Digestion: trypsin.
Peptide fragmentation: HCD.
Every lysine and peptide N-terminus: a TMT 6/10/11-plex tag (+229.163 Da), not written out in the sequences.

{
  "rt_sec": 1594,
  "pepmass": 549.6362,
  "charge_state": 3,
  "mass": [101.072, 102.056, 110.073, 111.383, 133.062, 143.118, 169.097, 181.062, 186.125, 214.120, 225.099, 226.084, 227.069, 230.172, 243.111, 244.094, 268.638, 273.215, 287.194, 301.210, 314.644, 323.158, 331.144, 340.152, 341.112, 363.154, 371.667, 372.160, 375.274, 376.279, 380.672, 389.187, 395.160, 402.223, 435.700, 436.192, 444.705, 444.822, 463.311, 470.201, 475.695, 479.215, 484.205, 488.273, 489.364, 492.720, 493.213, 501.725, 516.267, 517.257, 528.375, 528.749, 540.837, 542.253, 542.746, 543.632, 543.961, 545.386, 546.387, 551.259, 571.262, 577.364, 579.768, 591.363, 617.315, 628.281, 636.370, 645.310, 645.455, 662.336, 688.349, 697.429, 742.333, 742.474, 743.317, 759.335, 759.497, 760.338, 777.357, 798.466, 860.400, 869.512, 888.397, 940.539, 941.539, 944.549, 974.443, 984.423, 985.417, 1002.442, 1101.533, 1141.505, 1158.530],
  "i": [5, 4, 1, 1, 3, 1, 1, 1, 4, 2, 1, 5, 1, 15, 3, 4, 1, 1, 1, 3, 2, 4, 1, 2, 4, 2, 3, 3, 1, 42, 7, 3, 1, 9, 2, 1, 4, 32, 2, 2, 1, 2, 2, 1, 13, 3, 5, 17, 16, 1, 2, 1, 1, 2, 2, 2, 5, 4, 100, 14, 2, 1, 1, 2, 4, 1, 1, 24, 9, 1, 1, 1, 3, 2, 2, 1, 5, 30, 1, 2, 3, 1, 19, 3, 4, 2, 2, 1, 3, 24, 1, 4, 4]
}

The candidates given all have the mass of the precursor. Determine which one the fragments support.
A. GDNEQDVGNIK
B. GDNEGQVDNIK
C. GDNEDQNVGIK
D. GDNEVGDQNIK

Option C: GDNEDQNVGIK. How many b and y ions does each candidate match? 9 for A, 7 for B, 13 for C and 7 for D.

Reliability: 99%
Peak assignments: 101.072 is Imm-Q | 102.056 is Imm-E | 186.125 is internal-NV-CO | 214.120 is internal-NV | 226.084 is internal-NE-H2O | 230.172 is tag ion | 243.111 is internal-QN | 244.094 is internal-NE | 287.194 is b1+ | 376.279 is y1+ | 402.223 is b2+ | 488.273 is a3+ | 489.364 is y2+ | 516.267 is b3+ | 528.375 is y3-H2O+ | 543.632 is parent-H2O+++ | 543.961 is parent-NH3+++ | 546.387 is y3+ | 617.315 is a4+ | 628.281 is b4-NH3+ | 645.310 is b4+ | 645.455 is y4+ | 742.333 is b5-H2O+ | 742.474 is y5-NH3+ | 743.317 is b5-NH3+ | 759.497 is y5+ | 760.338 is b5+ | 860.400 is a6+ | 888.397 is b6+ | 974.443 is a7+ | 984.423 is b7-H2O+ | 985.417 is b7-NH3+ | 1002.442 is b7+ | 1141.505 is b9-NH3+ | 1158.530 is b9+